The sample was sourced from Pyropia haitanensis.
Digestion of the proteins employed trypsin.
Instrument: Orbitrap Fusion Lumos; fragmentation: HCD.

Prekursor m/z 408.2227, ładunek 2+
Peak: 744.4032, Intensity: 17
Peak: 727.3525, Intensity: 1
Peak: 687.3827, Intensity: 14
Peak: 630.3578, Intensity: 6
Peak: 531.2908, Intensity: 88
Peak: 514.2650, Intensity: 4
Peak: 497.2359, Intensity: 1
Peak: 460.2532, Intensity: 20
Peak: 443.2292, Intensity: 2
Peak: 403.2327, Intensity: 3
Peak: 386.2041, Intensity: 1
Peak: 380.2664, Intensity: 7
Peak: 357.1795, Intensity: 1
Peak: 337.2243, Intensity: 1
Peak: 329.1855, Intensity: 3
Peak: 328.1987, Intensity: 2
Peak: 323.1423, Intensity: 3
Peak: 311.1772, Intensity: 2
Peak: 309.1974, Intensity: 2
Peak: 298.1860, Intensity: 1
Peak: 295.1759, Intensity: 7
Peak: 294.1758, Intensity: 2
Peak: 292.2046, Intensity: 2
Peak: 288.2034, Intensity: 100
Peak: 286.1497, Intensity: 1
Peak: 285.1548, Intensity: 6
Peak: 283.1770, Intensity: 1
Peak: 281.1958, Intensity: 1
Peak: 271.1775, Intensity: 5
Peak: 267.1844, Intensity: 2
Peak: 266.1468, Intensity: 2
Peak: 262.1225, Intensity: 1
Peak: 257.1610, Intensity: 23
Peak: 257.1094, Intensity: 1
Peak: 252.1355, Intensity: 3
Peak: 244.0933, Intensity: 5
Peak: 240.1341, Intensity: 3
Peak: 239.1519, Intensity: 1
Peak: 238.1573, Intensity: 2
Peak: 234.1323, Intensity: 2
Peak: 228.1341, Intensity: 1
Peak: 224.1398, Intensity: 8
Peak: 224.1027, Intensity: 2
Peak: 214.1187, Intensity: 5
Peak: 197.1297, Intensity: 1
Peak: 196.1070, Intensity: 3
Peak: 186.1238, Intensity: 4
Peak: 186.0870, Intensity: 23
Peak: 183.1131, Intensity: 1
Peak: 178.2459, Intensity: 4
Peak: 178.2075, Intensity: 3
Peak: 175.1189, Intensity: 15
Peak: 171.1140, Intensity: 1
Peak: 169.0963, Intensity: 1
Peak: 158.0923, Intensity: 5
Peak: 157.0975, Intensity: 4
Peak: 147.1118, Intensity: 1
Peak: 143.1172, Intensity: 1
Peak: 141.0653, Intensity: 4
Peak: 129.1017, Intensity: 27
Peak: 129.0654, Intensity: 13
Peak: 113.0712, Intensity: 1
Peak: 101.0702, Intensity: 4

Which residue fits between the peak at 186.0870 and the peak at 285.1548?
Gap 99.0678: valine (V), residue mass 99.0684.

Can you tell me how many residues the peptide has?
It has 9 residues.

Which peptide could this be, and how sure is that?
  AGGVAGDLR [0.99]

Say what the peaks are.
{"101.0702": "a(2)", "129.0654": "b(2)", "129.1017": "int GV-CO", "143.1172": "int VA-CO", "157.0975": "int GV", "158.0923": "a(3)", "171.1140": "int VA", "175.1189": "y(1)", "186.0870": "b(3)", "214.1187": "int GGV", "228.1341": "int GVA", "244.0933": "int AGD", "257.1610": "a(4)", "266.1468": "y(5)++", "271.1775": "y(2)-NH3", "285.1548": "b(4)", "288.2034": "y(2)", "357.1795": "int AGDL", "386.2041": "y(3)-NH3", "403.2327": "y(3)", "443.2292": "y(4)-NH3", "460.2532": "y(4)", "514.2650": "y(5)-NH3", "531.2908": "y(5)", "630.3578": "y(6)", "687.3827": "y(7)", "744.4032": "y(8)"}